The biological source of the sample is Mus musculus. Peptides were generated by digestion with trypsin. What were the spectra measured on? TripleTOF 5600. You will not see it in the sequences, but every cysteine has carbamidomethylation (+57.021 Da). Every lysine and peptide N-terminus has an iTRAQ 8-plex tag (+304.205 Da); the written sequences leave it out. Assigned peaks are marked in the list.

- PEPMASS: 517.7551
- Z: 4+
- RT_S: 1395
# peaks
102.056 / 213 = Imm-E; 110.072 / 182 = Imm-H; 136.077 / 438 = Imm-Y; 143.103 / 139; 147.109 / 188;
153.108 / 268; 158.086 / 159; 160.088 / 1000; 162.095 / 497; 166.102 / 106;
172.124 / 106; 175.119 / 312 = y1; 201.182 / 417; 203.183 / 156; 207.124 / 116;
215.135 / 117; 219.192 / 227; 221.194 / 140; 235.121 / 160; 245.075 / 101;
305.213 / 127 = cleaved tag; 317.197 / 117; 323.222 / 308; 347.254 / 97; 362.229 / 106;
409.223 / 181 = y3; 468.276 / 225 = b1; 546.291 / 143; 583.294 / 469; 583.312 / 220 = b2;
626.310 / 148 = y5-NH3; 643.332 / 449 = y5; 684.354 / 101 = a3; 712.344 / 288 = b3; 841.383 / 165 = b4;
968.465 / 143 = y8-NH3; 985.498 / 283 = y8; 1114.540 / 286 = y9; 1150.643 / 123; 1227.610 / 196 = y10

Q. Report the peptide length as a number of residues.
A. It contains 14 residues.

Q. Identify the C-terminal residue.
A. R = arginine.

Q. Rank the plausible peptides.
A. YDEELEGERPHSFR
How sure: 0.99